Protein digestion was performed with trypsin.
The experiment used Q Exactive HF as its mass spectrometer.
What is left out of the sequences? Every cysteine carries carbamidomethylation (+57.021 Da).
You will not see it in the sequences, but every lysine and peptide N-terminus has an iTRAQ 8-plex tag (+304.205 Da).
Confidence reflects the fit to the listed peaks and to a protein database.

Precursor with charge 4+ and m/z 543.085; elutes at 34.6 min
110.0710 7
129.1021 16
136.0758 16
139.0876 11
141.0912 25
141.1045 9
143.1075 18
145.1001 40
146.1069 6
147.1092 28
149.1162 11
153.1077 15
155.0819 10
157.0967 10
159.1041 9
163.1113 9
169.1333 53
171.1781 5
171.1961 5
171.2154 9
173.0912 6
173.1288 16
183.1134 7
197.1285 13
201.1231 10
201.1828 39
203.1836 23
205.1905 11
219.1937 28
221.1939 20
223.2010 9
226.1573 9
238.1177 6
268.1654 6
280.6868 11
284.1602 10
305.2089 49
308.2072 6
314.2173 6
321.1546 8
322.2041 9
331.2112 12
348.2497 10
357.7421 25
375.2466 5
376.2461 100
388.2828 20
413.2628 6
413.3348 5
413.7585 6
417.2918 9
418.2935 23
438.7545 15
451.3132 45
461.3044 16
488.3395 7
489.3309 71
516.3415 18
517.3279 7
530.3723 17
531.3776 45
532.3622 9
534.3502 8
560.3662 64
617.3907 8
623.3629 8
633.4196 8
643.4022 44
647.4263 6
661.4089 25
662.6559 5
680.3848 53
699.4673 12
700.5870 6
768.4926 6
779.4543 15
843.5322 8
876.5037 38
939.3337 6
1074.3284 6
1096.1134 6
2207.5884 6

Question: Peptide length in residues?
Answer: Length: 13 residues.

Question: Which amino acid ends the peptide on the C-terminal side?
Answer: Lysine, i.e. K.

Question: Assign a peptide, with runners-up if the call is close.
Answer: ALATVTKPVGGDK
Confidence: 0.99

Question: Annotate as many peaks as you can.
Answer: y(1)^2+ 226.1573 | tag ion 305.2089 | a(1) 348.2497 | b(1) 376.2461 | y(6)^2+ 438.7545 | y(1) 451.3132 | b(2) 489.3309 | b(3) 560.3662 | y(3) 623.3629 | a(4) 633.4196 | b(4)-18 643.4022 | b(7)^2+ 647.4263 | b(4) 661.4089 | y(4) 680.3848 | y(5) 779.4543 | y(6) 876.5037

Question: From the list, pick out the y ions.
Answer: y1, y3, y4, y5 and y6.

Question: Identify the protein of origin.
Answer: 60S ribosomal protein L6 (RPL6, A0A452EP46), residues 87 to 99; the same sequence is also encoded elsewhere (other genes: 1).